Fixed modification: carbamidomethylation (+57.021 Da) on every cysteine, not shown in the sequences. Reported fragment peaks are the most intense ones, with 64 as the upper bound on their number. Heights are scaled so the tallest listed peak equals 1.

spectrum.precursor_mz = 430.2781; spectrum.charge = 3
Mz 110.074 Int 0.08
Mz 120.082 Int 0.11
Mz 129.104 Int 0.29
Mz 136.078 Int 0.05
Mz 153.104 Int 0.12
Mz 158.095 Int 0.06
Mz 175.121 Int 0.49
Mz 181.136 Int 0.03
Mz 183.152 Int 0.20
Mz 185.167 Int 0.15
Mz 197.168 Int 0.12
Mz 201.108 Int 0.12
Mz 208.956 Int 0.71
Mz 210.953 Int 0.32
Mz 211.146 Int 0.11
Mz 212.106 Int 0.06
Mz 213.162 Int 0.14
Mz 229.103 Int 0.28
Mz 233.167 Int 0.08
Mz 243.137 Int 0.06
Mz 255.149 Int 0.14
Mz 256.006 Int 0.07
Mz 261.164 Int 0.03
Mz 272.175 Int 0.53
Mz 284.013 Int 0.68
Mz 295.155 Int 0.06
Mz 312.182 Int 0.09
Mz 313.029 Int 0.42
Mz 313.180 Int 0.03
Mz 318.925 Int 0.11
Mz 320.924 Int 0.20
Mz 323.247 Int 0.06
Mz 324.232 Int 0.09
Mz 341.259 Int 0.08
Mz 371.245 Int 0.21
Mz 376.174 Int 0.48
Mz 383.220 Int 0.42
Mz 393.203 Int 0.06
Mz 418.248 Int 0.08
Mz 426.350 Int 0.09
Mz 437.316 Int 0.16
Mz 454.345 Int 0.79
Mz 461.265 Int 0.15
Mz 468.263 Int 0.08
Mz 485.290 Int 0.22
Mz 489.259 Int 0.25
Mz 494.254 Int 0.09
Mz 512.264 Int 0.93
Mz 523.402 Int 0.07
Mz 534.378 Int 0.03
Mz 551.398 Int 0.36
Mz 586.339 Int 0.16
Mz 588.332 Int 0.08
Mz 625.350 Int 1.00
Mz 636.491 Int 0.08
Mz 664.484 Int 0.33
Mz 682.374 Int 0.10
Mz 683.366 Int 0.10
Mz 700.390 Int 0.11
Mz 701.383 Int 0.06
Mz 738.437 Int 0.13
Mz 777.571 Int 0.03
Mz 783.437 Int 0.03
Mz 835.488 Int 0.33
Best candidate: KLVIPILEAHR, probability 0.99
Modifications: none | Elemental formula: C60H105N17O14 | Calculated mass: 1287.8027 Da | Error: +7.6 ppm | Intensity explained: 50% | Taxon: Homo sapiens | Residues whose order the peaks leave open: K1-V3
Interpreted peaks:
110.07	Imm-H
158.10	y1-NH3
175.12	y1
183.15	IP-CO internal
185.17	LV-CO internal
211.15	IP internal
213.16	LV internal
243.14	LE internal
295.16	y2-NH3
312.18	y2
313.18	y5 2+
323.25	b3-H2O
324.23	b3-NH3
341.26	b3
383.22	y3
418.25	y7 2+
426.35	a4
437.32	b4-NH3
454.35	b4
494.25	y4-H2O
512.26	y4
523.40	a5
534.38	b5-NH3
551.40	b5
625.35	y5
636.49	a6
664.48	b6
738.44	y6
777.57	b7
835.49	y7

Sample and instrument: Sample: Homo sapiens. The fragments were produced by HCD.